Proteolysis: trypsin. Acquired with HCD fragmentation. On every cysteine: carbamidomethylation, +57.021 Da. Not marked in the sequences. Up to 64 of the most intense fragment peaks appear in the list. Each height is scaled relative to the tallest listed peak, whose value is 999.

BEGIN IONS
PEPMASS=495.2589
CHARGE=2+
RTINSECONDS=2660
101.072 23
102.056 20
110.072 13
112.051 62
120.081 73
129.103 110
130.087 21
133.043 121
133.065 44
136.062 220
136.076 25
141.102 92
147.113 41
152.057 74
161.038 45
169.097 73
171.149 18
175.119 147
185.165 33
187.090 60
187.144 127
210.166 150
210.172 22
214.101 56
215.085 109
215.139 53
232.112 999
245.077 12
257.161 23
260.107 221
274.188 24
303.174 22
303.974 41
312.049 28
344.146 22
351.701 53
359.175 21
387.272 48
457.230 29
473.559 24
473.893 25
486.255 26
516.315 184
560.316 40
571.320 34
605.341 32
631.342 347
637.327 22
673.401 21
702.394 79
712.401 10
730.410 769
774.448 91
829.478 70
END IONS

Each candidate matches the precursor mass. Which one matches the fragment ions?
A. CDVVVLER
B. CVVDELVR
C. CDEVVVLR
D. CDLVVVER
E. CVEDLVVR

Answer B: CVVDELVR.

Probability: 99%
Marked peaks: {"a(2)": 232.112, "y(6)": 730.410, "y(5)": 631.342, "b(2)": 260.107, "y(4)": 516.315, "y(1)": 175.119, "a(1)": 133.043, "y(7)": 829.478, "y(3)": 387.272, "internal-VDEL": 457.230, "p-H2O++": 486.255, "y(2)": 274.188, "y(2)-NH3": 257.161, "internal-VDE": 344.146, "b(3)": 359.175, "Imm-E": 102.056, "internal-DE": 245.077, "y(6)-H2O": 712.401}